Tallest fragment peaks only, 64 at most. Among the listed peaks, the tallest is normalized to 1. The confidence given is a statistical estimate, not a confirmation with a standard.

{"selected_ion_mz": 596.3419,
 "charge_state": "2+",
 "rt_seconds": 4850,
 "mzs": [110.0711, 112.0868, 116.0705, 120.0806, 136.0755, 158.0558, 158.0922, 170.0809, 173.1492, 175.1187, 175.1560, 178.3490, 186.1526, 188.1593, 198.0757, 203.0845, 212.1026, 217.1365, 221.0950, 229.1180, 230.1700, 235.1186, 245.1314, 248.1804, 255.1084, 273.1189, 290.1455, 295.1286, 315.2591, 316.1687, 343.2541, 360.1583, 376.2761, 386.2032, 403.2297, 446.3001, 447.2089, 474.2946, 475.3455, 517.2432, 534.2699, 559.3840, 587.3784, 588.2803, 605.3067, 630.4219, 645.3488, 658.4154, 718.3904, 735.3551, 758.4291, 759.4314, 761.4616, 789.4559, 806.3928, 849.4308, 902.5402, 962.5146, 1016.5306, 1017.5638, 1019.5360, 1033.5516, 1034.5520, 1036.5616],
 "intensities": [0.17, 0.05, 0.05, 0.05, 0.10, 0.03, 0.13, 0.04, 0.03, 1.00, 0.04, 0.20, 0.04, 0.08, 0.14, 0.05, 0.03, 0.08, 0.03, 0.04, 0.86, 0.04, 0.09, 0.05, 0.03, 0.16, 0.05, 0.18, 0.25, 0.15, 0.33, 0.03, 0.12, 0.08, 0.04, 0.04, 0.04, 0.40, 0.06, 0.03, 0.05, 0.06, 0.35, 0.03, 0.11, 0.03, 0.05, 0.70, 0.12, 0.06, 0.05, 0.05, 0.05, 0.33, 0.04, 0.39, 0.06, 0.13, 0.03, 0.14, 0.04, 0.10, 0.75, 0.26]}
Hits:
* (+229.16)-IMIAMLDR | very strong, 99%
Elemental formula: C49[13C]4H95N12[15N]O13S2; Calculated mass: 1190.6718 Da; Matched intensity: 67%; Bonds covered: 7 of 7; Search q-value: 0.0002; Neutral mass: 1190.669 Da; Order not shown by the fragments: none
Annotated peaks: immonium R-NH3 = 112.0868 | y1-NH3 = 158.0922 | y1 = 175.1187 | internal-AM = 203.0845 | internal-MI-CO = 217.1365 | internal-LD = 229.1180 | cleaved tag = 230.1700 | internal-MI = 245.1314 | y2-NH3 = 273.1189 | y2 = 290.1455 | a1 = 315.2591 | internal-MIA = 316.1687 | b1 = 343.2541 | internal-MLD = 360.1583 | y3-NH3 = 386.2032 | y3 = 403.2297 | a2 = 446.3001 | internal-MIAM = 447.2089 | b2 = 474.2946 | y4-NH3 = 517.2432 | y4 = 534.2699 | a3 = 559.3840 | b3 = 587.3784 | y5-NH3 = 588.2803 | y5 = 605.3067 | a4 = 630.4219 | b4 = 658.4154 | y6 = 718.3904 | a5 = 761.4616 | b5 = 789.4559 | y7 = 849.4308 | b6 = 902.5402 | b7 = 1017.5638

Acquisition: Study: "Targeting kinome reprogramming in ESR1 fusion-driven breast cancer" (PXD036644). Species in the dataset: Homo sapiens and Mus musculus. Cleaved with trypsin. Which instrument and fragmentation? LTQ Orbitrap and HCD.